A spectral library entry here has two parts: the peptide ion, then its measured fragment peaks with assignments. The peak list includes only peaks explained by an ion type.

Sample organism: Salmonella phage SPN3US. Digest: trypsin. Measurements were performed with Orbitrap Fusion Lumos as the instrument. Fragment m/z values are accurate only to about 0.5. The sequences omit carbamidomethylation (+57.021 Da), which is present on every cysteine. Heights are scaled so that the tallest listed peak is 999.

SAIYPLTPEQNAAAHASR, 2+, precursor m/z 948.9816
1) [110.1,124] = immonium H
2) [131.1,80] = a2
3) [136.1,250] = immonium Y
4) [159.1,127] = b2
5) [175.1,508] = y1
6) [244.2,82] = a3 or y2-H2O
7) [272.2,999] = b3
8) [407.2,85] = a4
9) [435.3,84] = b4
10) [470.3,169] = y4
11) [515.3,95] = b5-NH3
12) [541.1,90] = y5
13) [683.4,95] = y7
14) [797.5,80] = y8
15) [1151.5,246] = y11
Estimated confidence: 99%

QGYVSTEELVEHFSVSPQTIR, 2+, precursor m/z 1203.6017
1) [175.0,146] = y1
2) [288.1,217] = y2
3) [321.1,129] = a3
4) [586.5,314] = y10^2
5) [614.5,179] = y5
6) [701.5,258] = y6
7) [869.5,156] = y8-H2O
8) [887.6,486] = y8
9) [1029.6,166] = y18^2
10) [1139.8,242] = y20^2
11) [1171.9,545] = y10
12) [1195.0,999] = precursor-H2O^2
13) [1300.9,135] = y11
Estimated confidence: 99%

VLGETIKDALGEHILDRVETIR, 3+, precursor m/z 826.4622
1) [157.1,248] = y1-H2O
2) [175.2,347] = y1
3) [185.2,827] = a2
4) [213.2,302] = b2
5) [270.2,219] = b3
6) [755.9,999] = y20^3
7) [773.5,225] = y6
8) [776.0,219] = y13^2
9) [793.5,766] = y21^3
10) [811.6,517] = y14^2
11) [820.6,487] = precursor-H2O^3
12) [856.5,225] = b8
13) [869.0,872] = y15^2
14) [933.1,965] = y16^2
15) [989.6,448] = y17^2
16) [1022.5,287] = b10-H2O
17) [1040.1,453] = y18^2
18) [1133.2,638] = y20^2
Estimated confidence: 99%

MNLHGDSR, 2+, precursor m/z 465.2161
1) [110.2,334] = immonium H
2) [175.2,322] = y1
3) [229.2,109] = b2-NH3
4) [246.1,455] = b2
5) [262.2,999] = y2
6) [286.2,402] = y5^2
7) [399.8,133] = y7^2
8) [434.3,456] = y4
9) [456.2,116] = precursor-H2O^2
10) [571.3,527] = y5
11) [684.4,215] = y6
12) [798.4,111] = y7
Estimated confidence: 99%